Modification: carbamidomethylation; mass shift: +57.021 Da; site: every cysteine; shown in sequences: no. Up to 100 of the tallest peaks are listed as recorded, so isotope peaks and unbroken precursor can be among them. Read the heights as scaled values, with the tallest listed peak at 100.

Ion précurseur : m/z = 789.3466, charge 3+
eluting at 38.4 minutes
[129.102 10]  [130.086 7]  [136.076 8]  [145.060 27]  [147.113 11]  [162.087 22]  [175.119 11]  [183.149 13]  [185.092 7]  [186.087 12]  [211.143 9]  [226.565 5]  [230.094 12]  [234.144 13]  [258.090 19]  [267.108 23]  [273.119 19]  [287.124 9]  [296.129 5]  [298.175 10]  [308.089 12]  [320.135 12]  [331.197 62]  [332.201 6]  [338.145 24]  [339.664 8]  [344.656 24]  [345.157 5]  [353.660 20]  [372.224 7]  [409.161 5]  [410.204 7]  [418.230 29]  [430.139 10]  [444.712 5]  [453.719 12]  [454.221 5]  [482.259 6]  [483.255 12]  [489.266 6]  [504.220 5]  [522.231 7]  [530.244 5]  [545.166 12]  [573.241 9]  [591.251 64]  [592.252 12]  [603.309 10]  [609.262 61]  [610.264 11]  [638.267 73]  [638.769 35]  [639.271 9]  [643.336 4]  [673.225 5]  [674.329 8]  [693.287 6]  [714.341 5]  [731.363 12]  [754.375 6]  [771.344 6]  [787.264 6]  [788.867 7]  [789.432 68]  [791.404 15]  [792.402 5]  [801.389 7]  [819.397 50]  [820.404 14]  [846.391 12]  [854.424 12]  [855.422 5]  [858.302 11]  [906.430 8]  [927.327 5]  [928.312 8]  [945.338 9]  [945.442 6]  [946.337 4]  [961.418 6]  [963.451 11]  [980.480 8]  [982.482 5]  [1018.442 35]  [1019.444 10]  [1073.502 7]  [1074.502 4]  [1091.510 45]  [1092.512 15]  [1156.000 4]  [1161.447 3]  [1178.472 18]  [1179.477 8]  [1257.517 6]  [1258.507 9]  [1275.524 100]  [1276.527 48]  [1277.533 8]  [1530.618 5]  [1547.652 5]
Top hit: HEAPSSPISGQPCGDDQNASPSK
Posterior probability: 50%
Not ruled out: HEAPSSPLSGQPCGDDQNASPSK 50%
Mass alone cannot separate the I and L versions.
Interpreted peaks, taking the likeliest candidate: 129.102: y1-H2O+; 130.086: y1-NH3+; 145.060: int. SG; 147.113: y1+; 183.149: int. PI-CO; 185.092: int. PS; 186.087: int. GQ; 211.143: int. PI; 230.094: int. PC-CO; 234.144: y2+; 258.090: int. PC; 267.108: b2+; 273.119: int. SGQ; 296.129: b6-H2O++; 298.175: int. SPI; 320.135: b3-H2O+; 331.197: y3+; 332.201: y3+ isotope; 338.145: b3+; 344.656: b7-H2O++; 345.157: b7-H2O++ isotope; 353.660: b7++; 410.204: b8++; 418.230: y4+; 430.139: int. PCGD; 444.712: b9-H2O++; 453.719: b9++; 454.221: b9++ isotope; 482.259: int. PSSPI; 483.255: int. PISGQ; 489.266: y5+; 504.220: b5-H2O+; 522.231: b5+; 545.166: int. PCGDD; 591.251: b6-H2O+; 592.252: b6-H2O+ isotope; 603.309: y6+; 609.262: b6+; 610.264: b6+ isotope; 638.267: y12++; 638.769: y12++ isotope; 639.271: y12++ 2nd isotope; 673.225: int. PCGDDQ; 693.287: y13-H2O++; 714.341: y7-NH3+; 731.363: y7+; 791.404: a8+; 792.402: a8+ isotope; 801.389: b8-H2O+; 819.397: b8+; 820.404: b8+ isotope; 846.391: y8+; 906.430: b9+; 945.442: b10-H2O+; 961.418: y9+; 963.451: b10+; 1018.442: y10+; 1019.444: y10+ isotope; 1073.502: b11-H2O+; 1074.502: b11-H2O+ isotope; 1091.510: b11+; 1092.512: b11+ isotope; 1161.447: y11-NH3+; 1178.472: y11+; 1179.477: y11+ isotope; 1257.517: y12-H2O+; 1258.507: y12-NH3+; 1275.524: y12+; 1276.527: y12+ isotope; 1277.533: y12+ 2nd isotope; 1530.618: y15-NH3+

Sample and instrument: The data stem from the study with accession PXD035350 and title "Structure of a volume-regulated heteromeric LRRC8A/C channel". Organisms in this study: Homo sapiens and Mus musculus. Digestion protease: trypsin. Data acquired on Orbitrap Exploris 480.